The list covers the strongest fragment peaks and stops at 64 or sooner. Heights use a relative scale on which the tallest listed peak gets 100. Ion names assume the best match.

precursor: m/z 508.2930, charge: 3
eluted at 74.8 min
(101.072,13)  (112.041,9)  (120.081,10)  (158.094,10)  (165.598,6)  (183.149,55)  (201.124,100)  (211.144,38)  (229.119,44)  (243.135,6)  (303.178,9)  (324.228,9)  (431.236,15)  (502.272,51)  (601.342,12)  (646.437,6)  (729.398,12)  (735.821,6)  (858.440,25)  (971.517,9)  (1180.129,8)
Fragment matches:
101.07: Q immonium
158.09: y1-17
183.15: internal LP-28
201.12: a2
211.14: internal LP
229.12: b2
243.14: internal LE
303.18: y3
324.23: internal LLP
431.24: y4
502.27: y5
601.34: y6
729.40: y7
858.44: y8
971.52: y9
Best candidate: DLLPLLEQVAQAGR
Certainty: very high, 99%
Chemical formula: C67H115N19O21; Theoretical neutral mass: 1521.8515 Da; Intensity explained: 90%; Protein: Chaperonin GroEL (groEL, S5ZQ70); Residues the ladder does not order: D1-L2, L3-L5, A12-R14

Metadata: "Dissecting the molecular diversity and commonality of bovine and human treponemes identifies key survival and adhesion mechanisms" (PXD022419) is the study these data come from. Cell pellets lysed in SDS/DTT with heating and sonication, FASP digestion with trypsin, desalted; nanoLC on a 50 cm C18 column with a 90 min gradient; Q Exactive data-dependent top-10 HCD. Conditions of this sample: organism: Treponema pedis; material: cell pellet. The protein sample was treated with trypsin for digestion. What were the spectra measured on? Q Exactive.